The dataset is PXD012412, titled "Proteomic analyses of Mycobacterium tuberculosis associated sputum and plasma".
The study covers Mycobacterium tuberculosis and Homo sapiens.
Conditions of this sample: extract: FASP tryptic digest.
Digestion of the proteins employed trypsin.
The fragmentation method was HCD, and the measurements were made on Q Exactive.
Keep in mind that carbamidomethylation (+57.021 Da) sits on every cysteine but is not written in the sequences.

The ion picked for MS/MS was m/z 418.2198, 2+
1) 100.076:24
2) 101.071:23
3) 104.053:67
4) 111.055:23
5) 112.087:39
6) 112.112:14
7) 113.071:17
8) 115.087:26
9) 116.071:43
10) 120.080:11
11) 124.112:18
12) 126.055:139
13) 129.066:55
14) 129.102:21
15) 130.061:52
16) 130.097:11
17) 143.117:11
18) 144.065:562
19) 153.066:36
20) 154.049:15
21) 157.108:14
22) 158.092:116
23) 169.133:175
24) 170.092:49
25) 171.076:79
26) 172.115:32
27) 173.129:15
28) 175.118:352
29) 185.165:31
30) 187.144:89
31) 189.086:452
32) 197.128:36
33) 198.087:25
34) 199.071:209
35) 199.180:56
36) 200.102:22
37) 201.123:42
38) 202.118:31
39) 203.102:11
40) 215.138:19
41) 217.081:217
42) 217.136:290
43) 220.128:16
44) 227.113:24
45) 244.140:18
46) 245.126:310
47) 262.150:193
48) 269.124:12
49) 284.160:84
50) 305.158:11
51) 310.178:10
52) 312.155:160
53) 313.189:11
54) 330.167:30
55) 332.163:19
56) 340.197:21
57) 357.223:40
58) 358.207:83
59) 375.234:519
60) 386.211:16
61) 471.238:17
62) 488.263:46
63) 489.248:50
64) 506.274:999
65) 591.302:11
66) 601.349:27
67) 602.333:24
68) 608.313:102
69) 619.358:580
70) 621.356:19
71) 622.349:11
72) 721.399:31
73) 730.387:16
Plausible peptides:
#1 DTLMISR	high, 99%
Monoisotopic mass: 834.4269 Da | Precursor mass error: -2.3 ppm | Share of listed intensity explained: 67% | Backbone bonds with an ion: 5 of 6 | Neutral mass: 834.425 Da | Order taken from the database: D1-T2
Peak annotations: 175.118 y1; 262.150 y2; 375.234 y3; 506.274 y4; 619.358 y5; 217.081 b2; 330.167 b3; 157.108 y1-H2O; 158.092 y1-NH3; 244.140 y2-H2O; 245.126 y2-NH3; 357.223 y3-H2O; 358.207 y3-NH3; 488.263 y4-H2O; 489.248 y4-NH3; 601.349 y5-H2O; 602.333 y5-NH3; 199.071 b2-H2O; 312.155 b3-H2O; 189.086 a2; 173.129 internal-IS-CO; 187.144 internal-TL-CO; 197.128 internal-TL-H2O; 201.123 internal-IS; 215.138 internal-TL; 332.163 internal-MIS; 104.053 immonium M; 112.087 immonium R-NH3